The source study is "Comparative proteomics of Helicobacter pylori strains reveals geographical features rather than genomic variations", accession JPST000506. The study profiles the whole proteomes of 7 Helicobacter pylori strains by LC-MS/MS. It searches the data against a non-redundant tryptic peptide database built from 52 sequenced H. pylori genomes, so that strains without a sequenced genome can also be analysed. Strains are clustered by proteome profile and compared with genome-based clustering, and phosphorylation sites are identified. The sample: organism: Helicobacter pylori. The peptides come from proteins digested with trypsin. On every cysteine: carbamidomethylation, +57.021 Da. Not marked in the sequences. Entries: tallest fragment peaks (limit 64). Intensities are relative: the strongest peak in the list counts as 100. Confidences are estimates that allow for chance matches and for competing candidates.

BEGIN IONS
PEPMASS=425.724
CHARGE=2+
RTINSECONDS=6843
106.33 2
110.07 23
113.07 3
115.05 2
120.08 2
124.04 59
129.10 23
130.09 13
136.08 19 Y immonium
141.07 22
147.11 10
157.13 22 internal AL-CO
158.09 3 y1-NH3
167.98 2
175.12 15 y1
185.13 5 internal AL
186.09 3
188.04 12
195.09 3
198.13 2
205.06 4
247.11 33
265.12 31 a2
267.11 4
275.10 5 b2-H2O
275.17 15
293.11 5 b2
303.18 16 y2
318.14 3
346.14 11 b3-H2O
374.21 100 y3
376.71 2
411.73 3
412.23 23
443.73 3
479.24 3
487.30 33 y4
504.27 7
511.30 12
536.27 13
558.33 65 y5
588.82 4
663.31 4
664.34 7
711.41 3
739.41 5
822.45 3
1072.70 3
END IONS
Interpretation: EYALAQR
Assignment confidence: 99%
Mods: none
Formula: C37H59N11O12
Bond coverage: 5 of 6
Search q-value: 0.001
From protein: Phosphoribosylamine--glycine ligase (purD, O25817)
Protein positions: 18-24
Species: Helicobacter pylori
Probably mixed in: GM(+15.99)GGAM(+15.99)DLVHGAK (3+, m/z 425.87): 147.11 is y1, 205.06 is b2, 275.17 is y3, 412.23 is y4, 511.30 is y5, 739.41 is y7